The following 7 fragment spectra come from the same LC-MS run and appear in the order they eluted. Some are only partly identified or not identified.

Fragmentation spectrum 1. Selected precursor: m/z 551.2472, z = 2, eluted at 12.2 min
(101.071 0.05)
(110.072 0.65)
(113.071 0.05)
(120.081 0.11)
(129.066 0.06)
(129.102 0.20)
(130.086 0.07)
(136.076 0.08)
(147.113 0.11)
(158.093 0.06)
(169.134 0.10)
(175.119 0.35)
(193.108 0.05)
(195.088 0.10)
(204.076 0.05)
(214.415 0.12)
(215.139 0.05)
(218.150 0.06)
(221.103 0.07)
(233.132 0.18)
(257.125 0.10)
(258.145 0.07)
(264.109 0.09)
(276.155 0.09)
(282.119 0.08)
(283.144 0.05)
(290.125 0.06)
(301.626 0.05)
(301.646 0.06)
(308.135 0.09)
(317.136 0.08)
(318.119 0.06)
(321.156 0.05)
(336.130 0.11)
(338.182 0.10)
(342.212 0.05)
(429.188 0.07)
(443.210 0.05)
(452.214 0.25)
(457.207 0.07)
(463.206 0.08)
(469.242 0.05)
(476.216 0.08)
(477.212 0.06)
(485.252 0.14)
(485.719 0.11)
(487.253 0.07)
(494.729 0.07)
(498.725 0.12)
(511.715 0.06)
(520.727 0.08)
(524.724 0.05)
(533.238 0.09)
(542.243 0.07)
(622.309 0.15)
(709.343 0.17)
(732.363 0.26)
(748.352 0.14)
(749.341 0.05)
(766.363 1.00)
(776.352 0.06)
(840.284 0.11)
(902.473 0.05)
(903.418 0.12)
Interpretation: N(-nh3)THGSHFYR (prob. 75%)
Labelled peaks:
- y1, 175.119
- y2, 338.182
- y3, 485.252
- y4, 622.309
- y5, 709.343
- y6, 766.363
- y7, 903.418
- y7^2, 452.214
- b3, 336.130
- y1-17, 158.093
- y2-17, 321.156
- y6-18, 748.352
- y6-17, 749.341
- y7-18^2, 443.210
- b3-18, 318.119
- a3, 308.135
- parent-18^2, 542.243
- int(HG), 195.088
- int(HGS-18), 264.109
- int(HGS), 282.119
- int(GSHF), 429.188
- H immonium, 110.072
- F immonium, 120.081
- Y immonium, 136.076

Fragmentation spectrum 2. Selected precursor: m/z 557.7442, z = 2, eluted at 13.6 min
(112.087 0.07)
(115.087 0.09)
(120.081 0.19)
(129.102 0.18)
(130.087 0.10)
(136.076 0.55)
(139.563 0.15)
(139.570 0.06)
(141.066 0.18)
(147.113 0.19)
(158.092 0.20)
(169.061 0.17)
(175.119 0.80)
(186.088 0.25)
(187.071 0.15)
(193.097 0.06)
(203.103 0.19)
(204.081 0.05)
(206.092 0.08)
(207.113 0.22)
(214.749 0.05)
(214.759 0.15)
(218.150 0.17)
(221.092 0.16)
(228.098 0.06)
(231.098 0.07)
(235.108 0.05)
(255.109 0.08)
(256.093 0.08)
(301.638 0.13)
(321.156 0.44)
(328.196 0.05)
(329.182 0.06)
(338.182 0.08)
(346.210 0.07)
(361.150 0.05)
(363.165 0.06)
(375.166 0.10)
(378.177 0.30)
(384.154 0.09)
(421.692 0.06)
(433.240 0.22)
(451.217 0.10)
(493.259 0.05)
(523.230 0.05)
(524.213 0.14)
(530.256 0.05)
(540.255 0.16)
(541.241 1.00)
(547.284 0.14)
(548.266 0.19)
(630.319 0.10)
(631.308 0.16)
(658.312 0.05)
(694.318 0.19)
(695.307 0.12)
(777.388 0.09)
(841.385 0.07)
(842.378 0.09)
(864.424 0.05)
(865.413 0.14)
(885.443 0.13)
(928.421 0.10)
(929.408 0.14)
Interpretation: ANSFM(ox)N(deam)SQAK (prob. 90%)
Mass error: -2.0 ppm
Labelled peaks:
- y1, 147.113
- y2, 218.150
- y3, 346.210
- y4, 433.240
- y5, 548.266
- y6, 695.307
- y7, 842.378
- y7^2, 421.692
- y8, 929.408
- b2, 186.088
- y1-18, 129.102
- y1-17, 130.087
- y3-18, 328.196
- y3-17, 329.182
- y5-18, 530.256
- y6-64, 631.308
- b2-17, 169.061
- b3-18, 255.109
- b3-17, 256.093
- a2, 158.092
- F immonium, 120.081

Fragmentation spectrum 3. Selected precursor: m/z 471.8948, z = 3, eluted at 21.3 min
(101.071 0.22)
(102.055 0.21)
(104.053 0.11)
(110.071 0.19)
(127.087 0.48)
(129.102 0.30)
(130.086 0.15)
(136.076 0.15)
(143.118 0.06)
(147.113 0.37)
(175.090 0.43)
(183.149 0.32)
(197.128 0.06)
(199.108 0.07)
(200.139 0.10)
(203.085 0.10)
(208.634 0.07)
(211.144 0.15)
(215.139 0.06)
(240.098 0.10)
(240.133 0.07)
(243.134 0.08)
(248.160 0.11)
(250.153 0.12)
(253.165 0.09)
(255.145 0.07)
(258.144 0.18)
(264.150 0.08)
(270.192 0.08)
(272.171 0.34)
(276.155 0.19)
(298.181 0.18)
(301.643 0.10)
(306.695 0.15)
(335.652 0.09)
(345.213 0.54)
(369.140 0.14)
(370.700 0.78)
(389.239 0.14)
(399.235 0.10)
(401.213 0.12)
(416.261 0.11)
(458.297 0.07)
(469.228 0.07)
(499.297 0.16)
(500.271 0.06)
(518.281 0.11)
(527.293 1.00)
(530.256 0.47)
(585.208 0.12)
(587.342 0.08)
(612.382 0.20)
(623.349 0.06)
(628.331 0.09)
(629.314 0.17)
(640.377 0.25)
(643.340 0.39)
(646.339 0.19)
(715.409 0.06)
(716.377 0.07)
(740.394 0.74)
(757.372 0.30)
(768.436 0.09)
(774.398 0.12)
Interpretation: MSHNN(deam)LEEIPTK (prob. 45%); alternatively MSHN(deam)NLEEIPTK (prob. 40%)
The site of the modification is ambiguous.
Labelled peaks (top candidate):
- y1, 147.113
- y2, 248.160
- y3, 345.213
- y4, 458.297
- y5, 587.342
- y6, 716.377
- b5, 585.208
- y1-18, 129.102
- y1-17, 130.086
- E immonium, 102.055
- M immonium, 104.053
- H immonium, 110.071

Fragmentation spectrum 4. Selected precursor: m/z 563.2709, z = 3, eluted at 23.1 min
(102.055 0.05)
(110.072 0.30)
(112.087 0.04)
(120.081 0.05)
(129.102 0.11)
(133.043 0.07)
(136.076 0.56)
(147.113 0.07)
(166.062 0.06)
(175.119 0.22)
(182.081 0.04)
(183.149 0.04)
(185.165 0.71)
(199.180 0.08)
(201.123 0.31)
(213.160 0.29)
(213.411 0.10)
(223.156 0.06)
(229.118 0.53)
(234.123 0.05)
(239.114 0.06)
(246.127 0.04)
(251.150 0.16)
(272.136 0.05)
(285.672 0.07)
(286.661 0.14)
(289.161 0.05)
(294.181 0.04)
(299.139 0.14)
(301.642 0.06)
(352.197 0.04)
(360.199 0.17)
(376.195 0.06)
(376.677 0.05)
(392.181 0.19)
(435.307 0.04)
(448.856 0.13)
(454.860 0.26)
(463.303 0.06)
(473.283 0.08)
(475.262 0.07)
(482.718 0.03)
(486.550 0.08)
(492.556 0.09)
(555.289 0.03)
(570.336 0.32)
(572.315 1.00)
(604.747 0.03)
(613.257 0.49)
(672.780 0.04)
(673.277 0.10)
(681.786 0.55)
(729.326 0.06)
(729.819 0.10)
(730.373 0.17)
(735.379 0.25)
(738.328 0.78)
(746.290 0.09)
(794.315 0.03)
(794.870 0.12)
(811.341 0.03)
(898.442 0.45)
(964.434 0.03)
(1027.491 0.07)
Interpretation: VILHTC(cam)PDC(cam)PIANR with a sodium ion in place of a proton (+21.982 Da) (unlocalised) (prob. 90%)
Labelled peaks:
- y1, 175.119
- y2, 289.161
- y3, 360.199
- y4, 473.283
- y5, 570.336
- y5^2, 285.672
- y6, 730.373
- y8, 964.434
- y8^2, 482.718
- y10^2, 613.257
- y11^2, 681.786
- y11^3, 454.860
- y12^2, 738.328
- y12^3, 492.556
- y13^2, 794.870
- b2, 213.160
- b4, 463.303
- y2-17, 272.136
- y10-17^2, 604.747
- y11-18^2, 672.780
- y11-17^2, 673.277
- y12-18^2, 729.326
- y12-17^2, 729.819
- a2, 185.165
- a4, 435.307
- int(LH-28), 223.156
- int(HT), 239.114
- int(LH), 251.150
- int(LHT), 352.197
- H immonium, 110.072
- R-17 immonium, 112.087
- C(cam) immonium, 133.043

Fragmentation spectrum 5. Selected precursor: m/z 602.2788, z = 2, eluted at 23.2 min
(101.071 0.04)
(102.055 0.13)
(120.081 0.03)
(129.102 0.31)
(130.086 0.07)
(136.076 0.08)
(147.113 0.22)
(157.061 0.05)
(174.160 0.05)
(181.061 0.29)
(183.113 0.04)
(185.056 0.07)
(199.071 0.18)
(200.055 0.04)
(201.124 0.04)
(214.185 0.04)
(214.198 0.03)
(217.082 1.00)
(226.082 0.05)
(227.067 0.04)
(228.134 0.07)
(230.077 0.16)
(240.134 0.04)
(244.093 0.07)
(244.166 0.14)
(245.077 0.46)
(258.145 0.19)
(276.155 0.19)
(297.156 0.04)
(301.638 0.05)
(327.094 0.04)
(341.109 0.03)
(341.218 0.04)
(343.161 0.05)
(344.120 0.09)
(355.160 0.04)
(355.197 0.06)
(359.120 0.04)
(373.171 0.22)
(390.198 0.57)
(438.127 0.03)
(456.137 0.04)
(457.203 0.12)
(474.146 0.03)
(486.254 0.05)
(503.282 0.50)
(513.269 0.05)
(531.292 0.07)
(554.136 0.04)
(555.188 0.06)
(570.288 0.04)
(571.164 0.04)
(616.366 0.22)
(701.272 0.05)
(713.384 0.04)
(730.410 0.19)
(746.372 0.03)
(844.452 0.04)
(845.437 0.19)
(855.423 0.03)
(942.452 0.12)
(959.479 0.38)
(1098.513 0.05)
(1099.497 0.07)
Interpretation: DENN(deam)NLLNEK (prob. 98%)
Mass error: +1.3 ppm
Labelled peaks:
- y1, 147.113
- y2, 276.155
- y3, 390.198
- y4, 503.282
- y5, 616.366
- y6, 730.410
- y7, 845.437
- y8, 959.479
- b2, 245.077
- b3, 359.120
- b4, 474.146
- b6, 701.272
- y1-18, 129.102
- y1-17, 130.086
- y2-18, 258.145
- y3-17, 373.171
- y4-17, 486.254
- y6-17, 713.384
- y8-17, 942.452
- b2-18, 227.067
- b3-18, 341.109
- b4-18, 456.137
- b5-17, 571.164
- a2, 217.082
- int(EN-18), 226.082
- int(NL), 228.134
- int(NN(deam)), 230.077
- int(EN), 244.093
- int(NLL), 341.218
- int(N(deam)NL), 343.161
- int(NN(deam)N), 344.120
- int(NN(deam)NL), 457.203
- E immonium, 102.055

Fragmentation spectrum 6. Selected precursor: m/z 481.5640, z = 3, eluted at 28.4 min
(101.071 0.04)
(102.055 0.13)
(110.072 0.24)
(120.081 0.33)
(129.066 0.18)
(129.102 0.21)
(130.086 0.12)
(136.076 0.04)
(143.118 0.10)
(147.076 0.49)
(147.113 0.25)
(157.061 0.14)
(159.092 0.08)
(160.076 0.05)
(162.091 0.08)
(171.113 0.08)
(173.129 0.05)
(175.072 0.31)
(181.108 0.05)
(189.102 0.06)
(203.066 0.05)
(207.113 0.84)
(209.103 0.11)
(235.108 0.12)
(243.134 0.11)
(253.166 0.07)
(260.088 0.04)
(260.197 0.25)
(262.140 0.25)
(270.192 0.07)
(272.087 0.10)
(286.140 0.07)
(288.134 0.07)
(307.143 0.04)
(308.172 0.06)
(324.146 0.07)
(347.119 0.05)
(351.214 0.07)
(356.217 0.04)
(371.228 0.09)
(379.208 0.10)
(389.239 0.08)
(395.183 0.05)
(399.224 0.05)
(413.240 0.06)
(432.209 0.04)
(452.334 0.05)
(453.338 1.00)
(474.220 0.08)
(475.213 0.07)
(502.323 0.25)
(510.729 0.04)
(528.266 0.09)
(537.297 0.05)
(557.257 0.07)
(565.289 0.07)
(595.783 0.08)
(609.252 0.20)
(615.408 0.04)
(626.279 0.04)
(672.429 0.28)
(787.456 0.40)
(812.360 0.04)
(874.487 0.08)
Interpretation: SFAVAHWST(-h2o)PDDK (prob. 35%)
Labelled peaks:
- y1, 147.113
- y2, 262.140
- y4, 474.220
- y5, 557.257
- b2, 235.108
- y1-18, 129.102
- y1-17, 130.086
- y6-18, 626.279
- y7-18, 812.360
- y8-18^2, 475.213
- y9-18^2, 510.729
- y11-18^2, 595.783
- b3-18, 288.134
- a2, 207.113
- int(VAH), 308.172
- int(AVAH), 379.208
- int(AHW), 395.183
- H immonium, 110.072
- F immonium, 120.081
- W immonium, 159.092

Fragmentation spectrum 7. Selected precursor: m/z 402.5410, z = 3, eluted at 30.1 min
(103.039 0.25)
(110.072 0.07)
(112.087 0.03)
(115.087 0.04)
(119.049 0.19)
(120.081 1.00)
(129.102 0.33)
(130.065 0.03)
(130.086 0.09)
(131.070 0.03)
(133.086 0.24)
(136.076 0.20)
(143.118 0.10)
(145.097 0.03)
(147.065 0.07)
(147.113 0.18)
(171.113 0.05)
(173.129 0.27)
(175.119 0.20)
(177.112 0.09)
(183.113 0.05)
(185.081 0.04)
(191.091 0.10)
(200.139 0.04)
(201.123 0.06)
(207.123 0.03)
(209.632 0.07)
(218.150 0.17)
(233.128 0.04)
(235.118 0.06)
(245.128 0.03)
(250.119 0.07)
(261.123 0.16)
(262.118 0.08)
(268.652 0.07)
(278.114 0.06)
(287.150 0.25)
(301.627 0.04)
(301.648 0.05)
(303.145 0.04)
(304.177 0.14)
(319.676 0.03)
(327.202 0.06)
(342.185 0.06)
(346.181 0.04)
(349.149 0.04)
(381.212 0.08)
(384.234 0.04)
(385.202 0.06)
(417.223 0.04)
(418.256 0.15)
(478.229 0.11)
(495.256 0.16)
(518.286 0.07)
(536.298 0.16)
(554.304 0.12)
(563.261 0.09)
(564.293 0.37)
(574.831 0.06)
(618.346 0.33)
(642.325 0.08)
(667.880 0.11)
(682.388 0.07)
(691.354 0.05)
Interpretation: FRP(ox)FFNYAK (prob. 90%)
Mass error: -1.5 ppm
Labelled peaks:
- y1, 147.113
- y2, 218.150
- y3, 381.212
- y4, 495.256
- y5, 642.325
- b2, 304.177
- b3, 417.223
- b4, 564.293
- y1-18, 129.102
- y1-17, 130.086
- y2-18, 200.139
- y2-17, 201.123
- y4-17, 478.229
- b2-17, 287.150
- a4, 536.298
- int(NYA), 349.149
- R-17 immonium, 112.087
- F immonium, 120.081
- Y immonium, 136.076

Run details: Sample source (organism): Xenopus laevis. The sample was digested using trypsin. Fragmentation was carried out by HCD, with Q Exactive HF-X as the instrument.